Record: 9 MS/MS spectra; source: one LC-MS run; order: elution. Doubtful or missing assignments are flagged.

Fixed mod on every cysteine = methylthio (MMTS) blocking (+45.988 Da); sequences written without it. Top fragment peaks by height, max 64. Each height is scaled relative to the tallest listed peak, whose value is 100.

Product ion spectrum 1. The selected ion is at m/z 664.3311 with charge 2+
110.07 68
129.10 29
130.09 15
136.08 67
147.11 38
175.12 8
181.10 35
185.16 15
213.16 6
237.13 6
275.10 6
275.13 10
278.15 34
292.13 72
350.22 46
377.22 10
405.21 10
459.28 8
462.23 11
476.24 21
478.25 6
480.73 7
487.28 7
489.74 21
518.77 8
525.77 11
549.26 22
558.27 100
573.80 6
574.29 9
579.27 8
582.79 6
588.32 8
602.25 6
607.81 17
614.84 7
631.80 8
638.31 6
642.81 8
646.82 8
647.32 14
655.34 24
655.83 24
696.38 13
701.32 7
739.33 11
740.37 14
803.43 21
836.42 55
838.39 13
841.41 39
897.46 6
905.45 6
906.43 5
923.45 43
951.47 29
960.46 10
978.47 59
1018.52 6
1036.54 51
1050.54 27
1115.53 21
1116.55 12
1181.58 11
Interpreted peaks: imm. H 110.07, y1-H2O 129.10, y1-NH3 130.09, imm. Y 136.08, y1 147.11, b2 292.13, a3 377.22, b3 405.21, y8 2+ 462.23, y4 478.25, y9 2+ 518.77, y10-H2O 2+ 573.80, y10-NH3 2+ 574.29, y10 2+ 582.79, y7 836.42, y8-H2O 905.45, y8-NH3 906.43, y8 923.45, y9-H2O 1018.52, y9 1036.54
Best hit: YQLSPFNHGHK (near certain)
Chemical formula: C61H86N18O16 | Monoisotopic mass: 1326.6469 Da | Precursor error: +0.5 ppm
Likely co-fragmented peptide: IVHHTSFEVMK, 2+, precursor 664.35. Ions: b2 213.16, y2 278.15, b3 350.22, b4 487.28, b5 588.32, y6 740.37, y7 841.41, b8 951.47, y8 978.47, b9 1050.54, y9 1115.53, b10 1181.58

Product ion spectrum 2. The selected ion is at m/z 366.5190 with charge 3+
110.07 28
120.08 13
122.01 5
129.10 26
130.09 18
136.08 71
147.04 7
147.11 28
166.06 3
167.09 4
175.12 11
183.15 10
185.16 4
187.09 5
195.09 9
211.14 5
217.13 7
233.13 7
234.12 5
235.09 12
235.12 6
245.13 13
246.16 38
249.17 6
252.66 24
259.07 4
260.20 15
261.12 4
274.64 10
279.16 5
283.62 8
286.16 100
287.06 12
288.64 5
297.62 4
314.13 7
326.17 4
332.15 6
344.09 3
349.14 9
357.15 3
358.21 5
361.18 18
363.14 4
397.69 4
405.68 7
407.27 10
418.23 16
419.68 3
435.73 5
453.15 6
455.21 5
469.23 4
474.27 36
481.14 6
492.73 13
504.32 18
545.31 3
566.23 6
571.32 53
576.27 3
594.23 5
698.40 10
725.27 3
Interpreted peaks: imm. H 110.07, imm. F 120.08, y1-H2O 129.10, y1-NH3 130.09, y1 147.11, a2 235.09, y4 2+ 252.66, y2 260.20, y7 3+ 279.16, b5 2+ 297.62, internal-HGH 332.15, internal-CHG 344.09, internal-PFL 358.21, y3 407.27, y7 2+ 418.23, b7 2+ 419.68, internal-CHGH 481.14, y8 2+ 492.73, y4 504.32, a5 566.23, b5 594.23, y6 698.40
Best hit: LCHGHPFLK (near certain)
Chemical formula: C50H76N14O10S2 | Monoisotopic mass: 1096.5310 Da | Precursor error: +3.8 ppm | Protein: Acetyl-coenzyme A thioesterase (Acot12, Q99NB7)

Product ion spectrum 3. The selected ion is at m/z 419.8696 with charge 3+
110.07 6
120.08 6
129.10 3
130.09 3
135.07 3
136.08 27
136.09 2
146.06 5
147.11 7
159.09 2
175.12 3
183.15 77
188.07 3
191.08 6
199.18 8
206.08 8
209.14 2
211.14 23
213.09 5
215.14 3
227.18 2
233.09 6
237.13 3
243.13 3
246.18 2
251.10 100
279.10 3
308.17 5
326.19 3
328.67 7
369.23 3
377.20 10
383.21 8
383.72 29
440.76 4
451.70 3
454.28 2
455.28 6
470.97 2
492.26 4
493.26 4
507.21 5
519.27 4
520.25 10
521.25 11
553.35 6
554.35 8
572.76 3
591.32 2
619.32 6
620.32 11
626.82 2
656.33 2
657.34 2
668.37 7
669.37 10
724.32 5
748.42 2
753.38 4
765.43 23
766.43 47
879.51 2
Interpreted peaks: imm. H 110.07, y1 175.12, a2 199.18, b2 227.18, y5 2+ 328.67, y6 2+ 377.20, y7 2+ 451.70, y8-H2O 2+ 507.21, y4 519.27, y9 2+ 572.76, y5 656.33, y6 753.38
Best hit: LLECPHMNVR (very likely)
Chemical formula: C52H88N16O14S3 | Monoisotopic mass: 1256.5828 Da | Precursor error: +3.3 ppm
Likely co-fragmented peptide: DYPLPDVAHVK, 3+, precursor 418.56. Ions: y1 147.11, y2 246.18, b2 279.10, y4 454.28, y5 553.35, y6 668.37, y7 765.43

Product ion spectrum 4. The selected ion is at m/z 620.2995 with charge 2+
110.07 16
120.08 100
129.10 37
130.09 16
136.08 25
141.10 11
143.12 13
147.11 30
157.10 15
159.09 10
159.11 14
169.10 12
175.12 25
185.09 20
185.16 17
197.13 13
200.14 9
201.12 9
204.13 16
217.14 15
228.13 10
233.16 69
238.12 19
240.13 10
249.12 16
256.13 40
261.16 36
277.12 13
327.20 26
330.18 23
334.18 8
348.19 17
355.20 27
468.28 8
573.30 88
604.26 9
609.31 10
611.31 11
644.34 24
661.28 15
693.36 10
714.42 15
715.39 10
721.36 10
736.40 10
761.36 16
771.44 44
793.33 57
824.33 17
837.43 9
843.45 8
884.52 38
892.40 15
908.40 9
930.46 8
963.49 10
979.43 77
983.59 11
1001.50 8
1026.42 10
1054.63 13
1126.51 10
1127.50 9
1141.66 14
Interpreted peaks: imm. F 120.08, y1-H2O 129.10, y1-NH3 130.09, internal-AP-CO 141.10, y1 147.11, internal-AP 169.10, y2 204.13, a2 233.16, b2 261.16, b3-H2O 330.18, internal-FSV 334.18, b3 348.19, y7 573.30, y8 644.34, y9 793.33, y10 892.40, y11 979.43, y12 1126.51
Best hit: IFSVCAPGGGTGK (near certain)
Chemical formula: C53H86N14O16S2 | Monoisotopic mass: 1238.5788 Da | Precursor error: +4.6 ppm | Protein: Lecithin retinol acyltransferase (Lrat, Q9JI61)

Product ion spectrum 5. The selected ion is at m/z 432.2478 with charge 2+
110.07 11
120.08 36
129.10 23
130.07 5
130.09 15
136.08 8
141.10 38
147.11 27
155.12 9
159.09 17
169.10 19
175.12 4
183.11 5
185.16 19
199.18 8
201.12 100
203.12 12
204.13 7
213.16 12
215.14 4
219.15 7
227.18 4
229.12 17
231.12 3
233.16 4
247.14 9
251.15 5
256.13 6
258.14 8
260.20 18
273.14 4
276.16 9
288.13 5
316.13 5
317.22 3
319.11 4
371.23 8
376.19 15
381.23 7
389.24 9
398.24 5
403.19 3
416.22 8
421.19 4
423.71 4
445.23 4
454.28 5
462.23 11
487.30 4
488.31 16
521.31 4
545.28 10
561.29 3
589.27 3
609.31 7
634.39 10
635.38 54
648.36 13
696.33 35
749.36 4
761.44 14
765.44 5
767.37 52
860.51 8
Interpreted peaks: imm. F 120.08, y1-H2O 129.10, y1-NH3 130.09, y1 147.11, a2 201.12, b2 229.12, y2 260.20, y3-H2O 371.23, b3 376.19, y3 389.24, y4 488.31, y5 635.38
Best hit: DLFVELK (likely)
Likely co-fragmented peptide: VMLFGLGK, 2+, precursor 432.75. Ions: y2 204.13, b2 231.12, y3 317.22, y5 521.31, y6 634.39, y7 765.44

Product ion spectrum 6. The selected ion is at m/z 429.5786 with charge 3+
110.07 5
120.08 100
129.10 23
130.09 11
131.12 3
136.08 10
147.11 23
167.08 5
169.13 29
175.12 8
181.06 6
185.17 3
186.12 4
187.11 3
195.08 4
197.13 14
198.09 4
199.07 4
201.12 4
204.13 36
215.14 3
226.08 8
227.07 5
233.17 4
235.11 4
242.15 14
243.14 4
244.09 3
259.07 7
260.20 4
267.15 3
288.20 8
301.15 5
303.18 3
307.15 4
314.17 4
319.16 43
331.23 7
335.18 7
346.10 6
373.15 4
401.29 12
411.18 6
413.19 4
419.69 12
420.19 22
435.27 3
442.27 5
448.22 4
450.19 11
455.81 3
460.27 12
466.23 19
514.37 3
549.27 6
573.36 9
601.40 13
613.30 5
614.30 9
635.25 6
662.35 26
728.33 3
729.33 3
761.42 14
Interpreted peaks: y1-H2O 129.10, y1-NH3 130.09, y1 147.11, b2 242.15, y2 260.20, y3 331.23, y4-H2O 442.27, y4 460.27, y5 573.36
Best hit: LQLETEIEALK (very likely)
Chemical formula: C57H99N13O20 | Monoisotopic mass: 1285.7129 Da | Precursor error: +0.8 ppm | Protein: Keratin, type I cytoskeletal 18 (Krt18, Q5BJY9)

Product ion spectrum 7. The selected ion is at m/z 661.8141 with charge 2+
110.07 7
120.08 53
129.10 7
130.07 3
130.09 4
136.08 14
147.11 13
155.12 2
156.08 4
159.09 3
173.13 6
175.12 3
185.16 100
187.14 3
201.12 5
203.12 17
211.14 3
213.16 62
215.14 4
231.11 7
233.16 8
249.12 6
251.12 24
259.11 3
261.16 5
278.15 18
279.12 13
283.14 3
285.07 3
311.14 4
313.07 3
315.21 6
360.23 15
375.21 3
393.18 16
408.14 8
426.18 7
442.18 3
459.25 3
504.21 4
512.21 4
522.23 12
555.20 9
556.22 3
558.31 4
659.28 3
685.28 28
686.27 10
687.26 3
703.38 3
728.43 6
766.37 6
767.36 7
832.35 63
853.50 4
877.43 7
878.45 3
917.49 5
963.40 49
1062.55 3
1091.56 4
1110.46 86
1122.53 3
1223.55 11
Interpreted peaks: imm. F 120.08, y1-H2O 129.10, y1-NH3 130.09, imm. Y 136.08, y1 147.11, a2 185.16, b2 213.16, internal-LF-CO 233.16, internal-FM-CO 251.12, internal-LF 261.16, y2 278.15, internal-FM 279.12, internal-FY-CO 283.14, internal-FY 311.14, b3 360.23, y3 393.18, internal-YED 408.14, internal-FMF 426.18, internal-MFY 442.18, y4-H2O 504.21, y4 522.23, internal-FYED 555.20, y5 685.28, y6 832.35, y7 963.40, y8 1110.46, y9 1223.55
Best hit: VLFMFYEDMK (near certain)
Chemical formula: C63H91N11O16S2 | Monoisotopic mass: 1321.6087 Da | Precursor error: +3.8 ppm

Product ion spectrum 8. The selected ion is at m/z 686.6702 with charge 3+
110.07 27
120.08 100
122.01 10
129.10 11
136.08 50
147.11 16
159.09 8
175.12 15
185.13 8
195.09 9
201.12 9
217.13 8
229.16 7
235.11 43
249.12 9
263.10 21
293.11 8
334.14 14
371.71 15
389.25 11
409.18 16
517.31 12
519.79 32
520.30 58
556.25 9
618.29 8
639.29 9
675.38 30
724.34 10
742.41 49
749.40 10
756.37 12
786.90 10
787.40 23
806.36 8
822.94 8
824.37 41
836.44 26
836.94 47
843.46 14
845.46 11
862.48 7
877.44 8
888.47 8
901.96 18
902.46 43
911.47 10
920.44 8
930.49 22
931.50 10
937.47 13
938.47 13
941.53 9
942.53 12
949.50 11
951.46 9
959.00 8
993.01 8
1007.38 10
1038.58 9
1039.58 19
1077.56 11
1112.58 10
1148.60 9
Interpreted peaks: imm. F 120.08, y1-H2O 129.10, imm. Y 136.08, y1 147.11, a2 235.11, b2 263.10, b3 334.14, y6 2+ 371.71, b6 618.29, y6 742.41, y7 843.46, y8 930.49, y9 1077.56, y10 1148.60
Best hit: DFAANVYEAFSTPQQLEK (near certain)
Chemical formula: C93H136N22O31 | Monoisotopic mass: 2056.9742 Da | Precursor error: +7.1 ppm | Protein: Peroxisomal biogenesis factor 3 (Pex3, Q9JJK4)

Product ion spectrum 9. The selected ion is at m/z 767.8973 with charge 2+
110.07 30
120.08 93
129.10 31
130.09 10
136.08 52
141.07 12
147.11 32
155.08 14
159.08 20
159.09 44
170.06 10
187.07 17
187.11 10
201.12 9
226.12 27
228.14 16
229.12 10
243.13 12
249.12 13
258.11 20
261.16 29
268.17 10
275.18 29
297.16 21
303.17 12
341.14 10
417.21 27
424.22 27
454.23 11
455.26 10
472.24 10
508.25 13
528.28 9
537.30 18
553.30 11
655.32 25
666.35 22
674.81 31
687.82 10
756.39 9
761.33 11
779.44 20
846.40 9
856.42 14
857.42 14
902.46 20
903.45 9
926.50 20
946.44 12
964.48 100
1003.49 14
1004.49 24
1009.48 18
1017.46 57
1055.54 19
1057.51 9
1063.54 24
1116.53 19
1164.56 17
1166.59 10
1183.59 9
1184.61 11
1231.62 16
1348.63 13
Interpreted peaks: imm. Y 136.08, a2 159.08, b2 187.07, internal-GLP 268.17, b4-H2O 341.14, internal-VPYG 417.21, b5-H2O 454.23, b5 472.24, internal-PYGLP 528.28, b6-H2O 553.30, y12-NH3 2+ 666.35, y8 964.48, y9 1063.54
Best hit: EGTALVPYGLPCIR (toss-up)

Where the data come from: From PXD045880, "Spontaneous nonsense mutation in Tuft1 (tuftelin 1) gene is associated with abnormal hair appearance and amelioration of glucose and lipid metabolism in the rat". The sample under study is from Rattus norvegicus. Conditions of this sample: strain: BXH6 recombinant inbred; material: liver; genotype: Tuft1 nonsense mutant. Proteins were cut into peptides with trypsin. Fragment spectra were generated by HCD and measured on Orbitrap Exploris 480.